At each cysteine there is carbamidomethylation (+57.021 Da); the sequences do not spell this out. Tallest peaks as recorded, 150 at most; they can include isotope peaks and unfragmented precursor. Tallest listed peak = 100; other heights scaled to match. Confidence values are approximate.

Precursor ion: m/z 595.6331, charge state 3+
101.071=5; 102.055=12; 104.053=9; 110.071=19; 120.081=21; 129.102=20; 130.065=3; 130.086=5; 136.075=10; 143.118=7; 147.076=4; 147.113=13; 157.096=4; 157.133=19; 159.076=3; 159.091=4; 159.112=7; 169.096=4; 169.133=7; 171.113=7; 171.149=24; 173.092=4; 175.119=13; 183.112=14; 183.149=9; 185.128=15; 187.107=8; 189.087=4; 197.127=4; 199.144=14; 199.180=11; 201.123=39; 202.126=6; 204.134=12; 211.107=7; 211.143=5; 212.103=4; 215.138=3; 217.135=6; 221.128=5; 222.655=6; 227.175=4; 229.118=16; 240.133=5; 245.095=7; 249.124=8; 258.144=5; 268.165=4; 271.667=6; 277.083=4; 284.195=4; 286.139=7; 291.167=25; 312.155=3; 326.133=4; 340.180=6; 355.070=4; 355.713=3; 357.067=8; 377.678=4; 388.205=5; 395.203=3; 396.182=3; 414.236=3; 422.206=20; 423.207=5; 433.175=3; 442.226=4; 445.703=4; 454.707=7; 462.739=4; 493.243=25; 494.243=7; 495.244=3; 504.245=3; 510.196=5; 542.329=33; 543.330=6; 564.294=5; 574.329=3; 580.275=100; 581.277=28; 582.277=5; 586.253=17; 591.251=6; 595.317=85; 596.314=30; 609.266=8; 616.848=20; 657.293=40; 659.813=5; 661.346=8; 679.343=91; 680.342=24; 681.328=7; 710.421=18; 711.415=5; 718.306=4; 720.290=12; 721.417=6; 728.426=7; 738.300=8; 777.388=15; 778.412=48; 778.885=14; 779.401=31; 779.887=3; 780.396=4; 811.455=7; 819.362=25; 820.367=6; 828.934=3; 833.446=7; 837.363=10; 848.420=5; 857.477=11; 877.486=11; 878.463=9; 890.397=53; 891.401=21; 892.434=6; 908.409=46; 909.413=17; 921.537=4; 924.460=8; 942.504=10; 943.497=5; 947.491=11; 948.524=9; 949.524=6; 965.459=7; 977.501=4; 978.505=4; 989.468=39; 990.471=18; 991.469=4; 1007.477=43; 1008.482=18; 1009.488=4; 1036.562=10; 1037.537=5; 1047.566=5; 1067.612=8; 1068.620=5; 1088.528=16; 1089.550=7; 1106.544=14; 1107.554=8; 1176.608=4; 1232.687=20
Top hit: EVDAGHEVAVVVSAMSGK (confident)
PTMs: none
Molecular formula: C75H125N21O27S
Calculated mass: 1783.8774 Da
Error: +0.0 ppm
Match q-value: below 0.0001
Neutral mass: 1783.877 Da
Marked peaks: a1+ (102.06) | immonium M (104.05) | immonium H (110.07) | y1-H2O+ (129.10) | y1-NH3+ (130.09) | int. VA-CO (143.12) | y1+ (147.11) | int. SA (159.08) | int. VA (171.11) | int. VV-CO (171.15) | y2-NH3+ (187.11) | int. VV (199.14) | a2+ (201.12) | a2+ isotope (202.13) | y2+ (204.13) | b2-H2O+ (211.11) | b2+ (229.12) | int. VSA-H2O (240.13) | int. VSA (258.14) | int. VDA (286.14) | y3+ (291.17) | b3-H2O+ (326.13) | y4+ (422.21) | y4+ isotope (423.21) | b9-H2O++ (445.70) | b9++ (454.71) | y5+ (493.24) | y5+ isotope (494.24) | y5+ 2nd isotope (495.24) | b10++ (504.25) | y6+ (580.28) | y6+ isotope (581.28) | y6+ 2nd isotope (582.28) | b6-H2O+ (591.25) | b6+ (609.27) | y7+ (679.34) | y7+ isotope (680.34) | b7-H2O+ (720.29) | b7+ (738.30) | y8+ (778.41) | y16++ (778.89) | b8-H2O+ (819.36) | b8-H2O+ isotope (820.37) | y9+ (877.49) | b9-H2O+ (890.40) | b9-H2O+ isotope (891.40) | b9+ (908.41) | b9+ isotope (909.41) | y10+ (948.52) | y10+ isotope (949.52) | b10-H2O+ (989.47) | b10-H2O+ isotope (990.47) | b10-H2O+ 2nd isotope (991.47) | b10+ (1007.48) | b10+ isotope (1008.48) | b10+ 2nd isotope (1009.49) | b11-H2O+ (1088.53) | b11+ (1106.54) | b11+ isotope (1107.55)
Looks chimeric with: NRAEDAPIGLIPVDSLYSPVKK, charge 4, m/z 596.33; its peaks: b5+ (586.25) | b6+ (657.29) | y8+ (921.54) | y9+ (1036.56) | b10+ (1037.54) | y11+ (1232.69)

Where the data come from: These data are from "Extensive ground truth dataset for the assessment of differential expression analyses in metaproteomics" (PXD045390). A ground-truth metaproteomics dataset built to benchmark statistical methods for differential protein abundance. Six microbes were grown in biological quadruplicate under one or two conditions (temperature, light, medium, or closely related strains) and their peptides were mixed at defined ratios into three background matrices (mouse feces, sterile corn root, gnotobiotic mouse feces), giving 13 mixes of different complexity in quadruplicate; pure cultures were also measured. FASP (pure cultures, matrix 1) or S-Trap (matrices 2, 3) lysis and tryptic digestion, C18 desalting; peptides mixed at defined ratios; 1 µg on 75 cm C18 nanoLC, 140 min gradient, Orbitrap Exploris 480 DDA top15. Digestion protease: trypsin. Instrument and fragmentation method: Orbitrap Exploris 480, HCD.